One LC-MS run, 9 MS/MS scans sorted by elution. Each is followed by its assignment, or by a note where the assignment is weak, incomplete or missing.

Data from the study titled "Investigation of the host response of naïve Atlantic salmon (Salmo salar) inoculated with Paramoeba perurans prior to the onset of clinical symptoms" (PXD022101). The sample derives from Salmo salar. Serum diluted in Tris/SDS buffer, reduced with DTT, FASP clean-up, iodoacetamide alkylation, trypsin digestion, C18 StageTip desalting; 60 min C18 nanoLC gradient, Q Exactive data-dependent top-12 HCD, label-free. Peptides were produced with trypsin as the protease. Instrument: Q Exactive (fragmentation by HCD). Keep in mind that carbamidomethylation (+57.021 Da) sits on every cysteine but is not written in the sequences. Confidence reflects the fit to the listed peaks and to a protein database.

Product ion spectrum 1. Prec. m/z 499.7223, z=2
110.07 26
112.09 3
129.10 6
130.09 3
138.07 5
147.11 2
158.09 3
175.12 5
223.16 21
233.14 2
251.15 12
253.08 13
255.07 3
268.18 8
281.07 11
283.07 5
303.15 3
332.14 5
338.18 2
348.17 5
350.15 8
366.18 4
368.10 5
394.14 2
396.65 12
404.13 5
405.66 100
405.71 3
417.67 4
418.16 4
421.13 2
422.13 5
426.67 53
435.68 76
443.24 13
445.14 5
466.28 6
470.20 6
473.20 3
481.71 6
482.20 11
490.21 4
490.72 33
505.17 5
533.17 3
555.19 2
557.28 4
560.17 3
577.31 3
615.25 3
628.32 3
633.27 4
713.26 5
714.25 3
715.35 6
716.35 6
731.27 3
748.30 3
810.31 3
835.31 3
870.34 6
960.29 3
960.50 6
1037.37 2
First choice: HIDEYRK, carrying a calcium ion in place of two protons (+37.947 Da) at an undetermined site (prob. 0.90)
Peak identities:
ion	m/z
b6++	426.67
precursor-H2O++	490.72
H immonium	110.07
a2	223.16
b2	251.15
y1-H2O	129.10
y3	466.28
b3-H2O	348.17
a4	505.17
b3	366.18
y4	633.27
b6-H2O++	417.67
b6-NH3++	418.16
b4	533.17
y5-NH3	731.27
R-NH3 immonium	112.09
y4-H2O	615.25
y1-NH3	130.09
b6-NH3	835.31
y5	748.30
y1	147.11
b2-H2O	233.14
a3	338.18

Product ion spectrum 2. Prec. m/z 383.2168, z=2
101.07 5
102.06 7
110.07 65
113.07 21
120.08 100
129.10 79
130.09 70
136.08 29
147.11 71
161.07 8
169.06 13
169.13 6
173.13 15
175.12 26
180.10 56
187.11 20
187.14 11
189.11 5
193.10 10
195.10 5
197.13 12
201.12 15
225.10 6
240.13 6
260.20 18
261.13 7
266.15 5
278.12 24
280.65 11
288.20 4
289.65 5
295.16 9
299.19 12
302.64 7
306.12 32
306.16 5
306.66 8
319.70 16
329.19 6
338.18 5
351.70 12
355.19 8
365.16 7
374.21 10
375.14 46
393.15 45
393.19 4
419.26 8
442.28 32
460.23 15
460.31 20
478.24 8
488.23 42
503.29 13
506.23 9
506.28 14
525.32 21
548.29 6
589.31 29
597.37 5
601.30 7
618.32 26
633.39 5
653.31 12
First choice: AD(-18.01)HSLLK (prob. 0.90)
Peak identities:
ion	m/z
y1-H2O	129.10
y1	147.11
y1-NH3	130.09
H immonium	110.07
b4-H2O	375.14
b4	393.15
b5-H2O	488.23
b3	306.12
a3	278.12
y4	460.31
y2	260.20
b2	169.06
y5++	299.19
precursor-H2O++	374.21
b5	506.23
a5	478.24
a4	365.16
int(HSL)	338.18
y5	597.37

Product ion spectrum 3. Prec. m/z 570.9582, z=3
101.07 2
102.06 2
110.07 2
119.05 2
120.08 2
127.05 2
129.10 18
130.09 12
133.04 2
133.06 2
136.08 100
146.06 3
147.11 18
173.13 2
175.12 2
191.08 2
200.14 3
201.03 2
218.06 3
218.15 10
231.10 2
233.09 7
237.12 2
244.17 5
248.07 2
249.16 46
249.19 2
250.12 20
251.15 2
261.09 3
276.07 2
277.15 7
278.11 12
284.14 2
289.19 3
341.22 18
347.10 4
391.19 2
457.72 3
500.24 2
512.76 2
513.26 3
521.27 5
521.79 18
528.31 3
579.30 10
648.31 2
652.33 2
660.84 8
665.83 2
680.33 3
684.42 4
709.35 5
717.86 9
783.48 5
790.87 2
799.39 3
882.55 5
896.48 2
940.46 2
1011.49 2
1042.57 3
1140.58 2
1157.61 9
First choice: LYNYN(+0.98)CVVRPAAAAK (prob. 0.99)
Peak identities:
ion	m/z
Y immonium	136.08
a2	249.16
int(YN-CO)	250.12
y10++	521.79
y1	147.11
y1-H2O	129.10
y1-NH3	130.09
int(YN)	278.11
y11++	579.30
y2	218.15
y13++	717.86
y11	1157.61
y12++	660.84
b2	277.15
y13-NH3++	709.35
y8	783.48
y9	882.55
y7	684.42
y3	289.19
y10	1042.57
y6	528.31
y14++	799.39
y2-H2O	200.14
C(cam) immonium	133.04
y11-NH3	1140.58
b3	391.19
y14-NH3++	790.87
y12-NH3++	652.33

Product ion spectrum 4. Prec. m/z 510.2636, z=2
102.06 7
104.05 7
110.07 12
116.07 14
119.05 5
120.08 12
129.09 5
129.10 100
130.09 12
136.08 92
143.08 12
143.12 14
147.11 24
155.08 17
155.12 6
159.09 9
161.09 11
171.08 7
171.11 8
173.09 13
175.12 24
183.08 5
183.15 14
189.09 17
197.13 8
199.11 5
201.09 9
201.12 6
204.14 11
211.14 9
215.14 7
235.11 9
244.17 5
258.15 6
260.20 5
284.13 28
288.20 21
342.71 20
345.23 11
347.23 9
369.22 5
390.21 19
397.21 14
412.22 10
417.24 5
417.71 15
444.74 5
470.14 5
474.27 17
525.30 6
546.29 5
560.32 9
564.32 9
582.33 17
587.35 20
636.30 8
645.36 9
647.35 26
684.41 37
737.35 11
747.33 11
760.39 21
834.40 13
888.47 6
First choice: MKDVEELR (prob. 0.90)
Peak identities:
ion	m/z
y1	175.12
y6	760.39
y2	288.20
y5	645.36
E immonium	102.06
M immonium	104.05
y7	888.47
y7++	444.74
y4	546.29
y3	417.24
Likely interfering peptide: GDYPLEAVR, charge 2, m/z 510.26; its peaks: y3 345.23, y4 474.27, y5 587.35, y6 684.41

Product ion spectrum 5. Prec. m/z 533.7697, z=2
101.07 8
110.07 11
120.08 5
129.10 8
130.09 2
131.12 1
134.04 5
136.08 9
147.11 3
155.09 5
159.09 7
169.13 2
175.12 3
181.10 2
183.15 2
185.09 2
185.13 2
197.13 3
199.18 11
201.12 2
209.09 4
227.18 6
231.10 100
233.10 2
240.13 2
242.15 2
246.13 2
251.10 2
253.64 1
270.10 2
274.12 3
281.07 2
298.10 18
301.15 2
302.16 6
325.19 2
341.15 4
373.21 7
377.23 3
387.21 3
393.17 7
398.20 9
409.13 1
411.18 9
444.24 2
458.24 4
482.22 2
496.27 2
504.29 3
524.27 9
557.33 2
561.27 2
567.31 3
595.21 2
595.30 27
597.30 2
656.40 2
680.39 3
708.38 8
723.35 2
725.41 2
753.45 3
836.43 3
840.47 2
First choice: HCILAIQPD (prob. 0.99)
Peak identities:
ion	m/z
y2	231.10
b5	595.30
b2	298.10
int(IL-CO)	199.18
H immonium	110.07
b4	524.27
b3	411.18
b6	708.38
Q immonium	101.07
b3-H2O	393.17
int(IL)	227.18
y1	134.04
y3-H2O	341.15
int(CILA)	458.24
a5	567.31
int(CI)	274.12
a6	680.39
int(CIL)	387.21
b7	836.43
int(CI-CO)	246.13
int(IQ)	242.15
a4	496.27
int(LA)	185.13
a2	270.10

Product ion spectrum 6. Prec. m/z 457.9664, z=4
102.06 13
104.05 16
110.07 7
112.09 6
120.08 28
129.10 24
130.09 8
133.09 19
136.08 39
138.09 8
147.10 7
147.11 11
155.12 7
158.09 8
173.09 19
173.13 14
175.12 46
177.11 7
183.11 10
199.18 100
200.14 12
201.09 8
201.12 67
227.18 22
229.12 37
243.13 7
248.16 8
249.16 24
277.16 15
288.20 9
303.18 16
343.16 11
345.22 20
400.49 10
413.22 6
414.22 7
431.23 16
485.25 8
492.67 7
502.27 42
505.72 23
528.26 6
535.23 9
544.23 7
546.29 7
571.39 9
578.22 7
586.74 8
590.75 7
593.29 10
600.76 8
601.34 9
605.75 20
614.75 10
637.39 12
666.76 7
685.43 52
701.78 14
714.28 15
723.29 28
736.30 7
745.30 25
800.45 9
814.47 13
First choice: IILSADETEMSVAQQR plus a calcium ion in place of two protons (+37.947 Da), site not determined (prob. 0.90)
Peak identities:
ion	m/z
a2	199.18
y1	175.12
y4	502.27
y13++	745.30
b2	227.18
M immonium	104.05
y2	303.18
y3	431.23
y12++	701.78
E immonium	102.06
y5	601.34
y9-H2O++	535.23
y1-NH3	158.09
y4-NH3	485.25
y9++	544.23
y13-H2O++	736.30
y4-NH3++	243.13
R-NH3 immonium	112.09
y3-H2O	413.22

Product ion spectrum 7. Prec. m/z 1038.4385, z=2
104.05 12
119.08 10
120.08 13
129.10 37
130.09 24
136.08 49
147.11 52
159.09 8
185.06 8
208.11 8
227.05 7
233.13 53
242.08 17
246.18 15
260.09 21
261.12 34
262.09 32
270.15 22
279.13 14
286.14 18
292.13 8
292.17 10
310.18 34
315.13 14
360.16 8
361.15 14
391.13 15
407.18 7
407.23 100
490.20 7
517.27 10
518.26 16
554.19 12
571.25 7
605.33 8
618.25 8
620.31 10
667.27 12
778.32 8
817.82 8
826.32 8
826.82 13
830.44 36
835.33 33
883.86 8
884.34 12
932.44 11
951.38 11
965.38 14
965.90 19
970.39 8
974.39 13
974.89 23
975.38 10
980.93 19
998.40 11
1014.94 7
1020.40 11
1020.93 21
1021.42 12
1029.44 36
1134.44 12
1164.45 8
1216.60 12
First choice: DSGMYLVQPDSFYQPYK + a calcium ion in place of two protons (+37.947 Da) (site open) (prob. 0.90)
Peak identities:
ion	m/z
y3	407.23
int(PY-CO)	233.13
y1	147.11
Y immonium	136.08
y1-H2O	129.10
precursor-H2O++	1029.44
y2	310.18
int(PY)	261.12
y1-NH3	130.09
b3	260.09
y16++	980.93
b3-H2O	242.08
y4-NH3	518.26
b4	391.13
F immonium	120.08
b5	554.19
b6	667.27
M immonium	104.05
y7	932.44
y4-H2O	517.27
y2-H2O	292.17
b2-H2O	185.06
y9-H2O	1164.45
int(YQ)	292.13

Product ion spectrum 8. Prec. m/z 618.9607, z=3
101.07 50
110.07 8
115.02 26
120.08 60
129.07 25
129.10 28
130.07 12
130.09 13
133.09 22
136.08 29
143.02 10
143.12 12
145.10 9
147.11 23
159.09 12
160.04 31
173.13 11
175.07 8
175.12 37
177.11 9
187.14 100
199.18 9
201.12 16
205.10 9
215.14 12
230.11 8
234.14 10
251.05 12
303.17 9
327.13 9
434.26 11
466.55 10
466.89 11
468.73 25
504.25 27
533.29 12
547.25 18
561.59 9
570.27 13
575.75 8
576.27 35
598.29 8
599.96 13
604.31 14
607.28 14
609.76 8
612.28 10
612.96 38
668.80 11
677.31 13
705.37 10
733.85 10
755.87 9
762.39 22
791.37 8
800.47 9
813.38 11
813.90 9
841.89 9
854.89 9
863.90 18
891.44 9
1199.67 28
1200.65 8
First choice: GATDINAAVLEGTAMLNR, carrying a calcium ion in place of two protons (+37.947 Da) at an undetermined site (prob. 0.40)
Peak identities:
ion	m/z
a2	101.07
precursor-H2O+++	612.96
y1	175.12
b2	129.07
y7	762.39
y16++	863.90
y17+++	599.96
y4	533.29
y15++	813.38
y6	705.37
b4-H2O	327.13
y16-H2O++	854.89
y14++	755.87
b3	230.11

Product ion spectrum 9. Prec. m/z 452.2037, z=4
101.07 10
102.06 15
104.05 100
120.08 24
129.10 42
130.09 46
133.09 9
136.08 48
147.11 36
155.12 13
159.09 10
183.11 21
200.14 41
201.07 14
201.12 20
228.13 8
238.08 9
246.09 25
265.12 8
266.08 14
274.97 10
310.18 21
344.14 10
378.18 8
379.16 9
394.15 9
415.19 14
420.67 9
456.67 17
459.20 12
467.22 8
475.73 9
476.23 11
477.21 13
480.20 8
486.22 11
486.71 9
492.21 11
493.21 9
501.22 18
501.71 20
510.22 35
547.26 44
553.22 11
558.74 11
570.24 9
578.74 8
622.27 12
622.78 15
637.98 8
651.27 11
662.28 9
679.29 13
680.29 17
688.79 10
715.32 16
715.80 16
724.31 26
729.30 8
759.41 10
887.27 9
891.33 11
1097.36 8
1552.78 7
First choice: MNLADEISVVQEEYK, carrying a calcium ion in place of two protons (+37.947 Da) at an undetermined site (prob. 0.40)
Peak identities:
ion	m/z
M immonium	104.05
Y immonium	136.08
y1-NH3	130.09
y1-H2O	129.10
int(NL-CO)	200.14
y1	147.11
y8++	510.22
y12++	724.31
b2	246.09
y2	310.18
int(IS-H2O)	183.11
int(IS)	201.12
y8-NH3++	501.71
y8-H2O++	501.22
y11-NH3++	680.29
y12-NH3++	715.80
y12-H2O++	715.32
E immonium	102.06
y10-NH3++	622.78
y10-H2O++	622.27
y11++	688.79
Q immonium	101.07
int(NL)	228.13